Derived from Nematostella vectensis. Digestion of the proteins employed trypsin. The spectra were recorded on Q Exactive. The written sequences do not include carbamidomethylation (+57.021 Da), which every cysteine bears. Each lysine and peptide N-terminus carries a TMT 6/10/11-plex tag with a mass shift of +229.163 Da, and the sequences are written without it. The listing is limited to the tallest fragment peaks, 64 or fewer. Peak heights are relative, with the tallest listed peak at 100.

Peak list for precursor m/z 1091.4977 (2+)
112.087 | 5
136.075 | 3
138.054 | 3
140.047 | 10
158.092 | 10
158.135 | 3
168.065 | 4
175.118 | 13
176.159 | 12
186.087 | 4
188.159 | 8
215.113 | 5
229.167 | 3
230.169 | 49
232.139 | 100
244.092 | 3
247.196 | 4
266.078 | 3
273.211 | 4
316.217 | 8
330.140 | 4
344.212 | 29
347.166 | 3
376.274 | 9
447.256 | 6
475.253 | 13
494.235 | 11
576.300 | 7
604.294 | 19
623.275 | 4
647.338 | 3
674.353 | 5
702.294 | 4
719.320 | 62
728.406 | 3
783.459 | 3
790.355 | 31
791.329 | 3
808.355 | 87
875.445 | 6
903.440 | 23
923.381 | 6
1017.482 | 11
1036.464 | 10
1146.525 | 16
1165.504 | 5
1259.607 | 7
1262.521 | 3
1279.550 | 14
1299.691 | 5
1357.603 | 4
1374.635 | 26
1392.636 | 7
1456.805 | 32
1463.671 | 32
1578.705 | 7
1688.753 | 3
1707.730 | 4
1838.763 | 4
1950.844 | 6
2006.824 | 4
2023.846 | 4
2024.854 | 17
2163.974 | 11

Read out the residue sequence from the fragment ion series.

The precursor ion (m/z 1091.4977, charge 2+) has a neutral mass of 2180.981 Da.

y ions read from the C-terminal end; the starting point is water plus a proton (19.018):
y1 175.118: +156.100 = R
y2 232.139: +57.021 = G
y3 347.166: +115.027 = D
y4 494.235: +147.069 = F
y5 623.275: +129.040 = E
y7 808.355: +185.080 = a gap, perhaps A + N, or G + Q
y8 923.381: +115.026 = D
y9 1036.464: +113.083 = L/I
y10 1165.504: +129.040 = E
y11 1279.550: +114.046 = N
y12 1392.636: +113.086 = L/I
y13 1463.671: +71.035 = A
y14 1578.705: +115.034 = D
y15 1707.730: +129.025 = E
y16 1838.763: +131.033 = M
Taking the last y ion from MH+ leaves 343.23 = N with the terminal +229.16

b series, N-terminal end first, starting from the mass of a proton (1.007):
b1 344.212: +343.205 = N with the terminal +229.16
b2 475.253: +131.041 = M
b3 604.294: +129.041 = E
b4 719.320: +115.026 = D
b5 790.355: +71.035 = A
b6 903.440: +113.085 = L/I
b7 1017.482: +114.042 = N
b8 1146.525: +129.043 = E
b9 1259.607: +113.082 = L/I
b10 1374.635: +115.028 = D
b? 1688.753: +314.118 = a gap, perhaps Q + W
b? 1950.844: +262.091 = a gap, perhaps D + F, or M + M
Difference between MH+ less water and the last b ion: 213.13 = a gap, perhaps G + R

That gives NMEDALNELD<gap 185.080>EFDGR; these steps do not settle the rest. Read L as L or I.

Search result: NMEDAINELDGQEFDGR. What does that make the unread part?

- GQ: calculated 185.080, observed 185.080
The peptide's calculated mass is 2180.985 Da.

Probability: 0.99
Identified fragments:
175.118 → y1
232.139 → y2
347.166 → y3
494.235 → y4
623.275 → y5
808.355 → y7
923.381 → y8
1036.464 → y9
1165.504 → y10
1279.550 → y11
1392.636 → y12
1463.671 → y13
1578.705 → y14
1707.730 → y15
1838.763 → y16
344.212 → b1
475.253 → b2
604.294 → b3
719.320 → b4
790.355 → b5
903.440 → b6
1017.482 → b7
1146.525 → b8
1259.607 → b9
1374.635 → b10
1688.753 → b13
1950.844 → b15
158.092 → y1-NH3
215.113 → y2-NH3
330.140 → y3-NH3
791.329 → y7-NH3
1262.521 → y11-NH3
702.294 → b4-NH3
1357.603 → b10-NH3
316.217 → a1
447.256 → a2
576.300 → a3
875.445 → a6
186.087 → int(GQ)
244.092 → int(NE)
112.087 → imm(R-NH3)
230.169 → intact tag